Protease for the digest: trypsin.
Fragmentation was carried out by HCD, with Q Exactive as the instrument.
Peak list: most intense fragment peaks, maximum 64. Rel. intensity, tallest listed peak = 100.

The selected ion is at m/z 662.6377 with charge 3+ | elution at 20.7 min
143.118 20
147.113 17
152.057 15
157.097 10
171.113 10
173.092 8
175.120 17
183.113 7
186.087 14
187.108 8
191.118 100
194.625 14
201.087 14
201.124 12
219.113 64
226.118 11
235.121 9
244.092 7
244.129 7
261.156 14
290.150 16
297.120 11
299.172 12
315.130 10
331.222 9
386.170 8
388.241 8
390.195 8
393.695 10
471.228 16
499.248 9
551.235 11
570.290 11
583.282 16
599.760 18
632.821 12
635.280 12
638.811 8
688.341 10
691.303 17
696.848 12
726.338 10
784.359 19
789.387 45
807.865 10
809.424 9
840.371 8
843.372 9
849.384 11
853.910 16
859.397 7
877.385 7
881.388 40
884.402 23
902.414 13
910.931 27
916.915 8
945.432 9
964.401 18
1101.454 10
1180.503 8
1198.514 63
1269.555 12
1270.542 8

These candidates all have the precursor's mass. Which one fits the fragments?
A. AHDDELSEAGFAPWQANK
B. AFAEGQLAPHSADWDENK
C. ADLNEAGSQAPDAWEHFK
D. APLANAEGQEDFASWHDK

B
The matched b and y ions number 2 for A, 15 for B, 1 for C and 1 for D.

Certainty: almost certain, 99%
Interpreted peaks:
mz,ion
191.12,a2
219.11,b2
1198.51,y10
884.40,y16^2+
784.36,y14^2+
599.76,y10^2+
964.40,y8
691.30,y5
147.11,y1
290.15,b3
186.09,int. GQ
201.09,int. AE
261.16,y2
1269.56,y11
635.28,y11^2+
299.17,int. GQL
297.12,int. EGQ-H2O
551.24,y9^2+
315.13,int. EGQ
1101.45,y9
235.12,int. PH
1180.50,y10-H2O
386.17,int. AEGQ
840.37,y15-NH3^2+
390.20,y3
173.09,int. AE-CO
244.09,int. EN
244.13,y2-NH3